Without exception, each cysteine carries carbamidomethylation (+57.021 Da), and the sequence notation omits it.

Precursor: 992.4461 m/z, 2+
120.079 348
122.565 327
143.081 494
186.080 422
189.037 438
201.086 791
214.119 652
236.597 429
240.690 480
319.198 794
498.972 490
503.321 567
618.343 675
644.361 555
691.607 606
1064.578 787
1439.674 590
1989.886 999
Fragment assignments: y3 +ATK = 319.198 | y5 +LA = 503.321 | y6 +D = 618.343 | y10 = 1064.578 | y13 +DEM = 1439.674 | b2 +AA = 143.081 | b3 +A = 214.119 | AE internal = 201.086 | F immonium = 120.079
Sequence: AAAESDDEMDFLADLAATK
Estimated confidence: 0.90
PTMs: none
Bonds covered: 7 of 18
Observed mass: 1982.878 Da
Stretches of unproven order: E4-D6, D7-M9, D10-A13, L15-A16, A17-K19

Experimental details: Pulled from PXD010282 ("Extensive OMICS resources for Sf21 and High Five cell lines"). Species listed for the study: Spodoptera frugiperda and Trichoplusia ni. For digestion, trypsin was used. Fragment m/z values are singly charged equivalents where a charge could be assigned, and as recorded otherwise.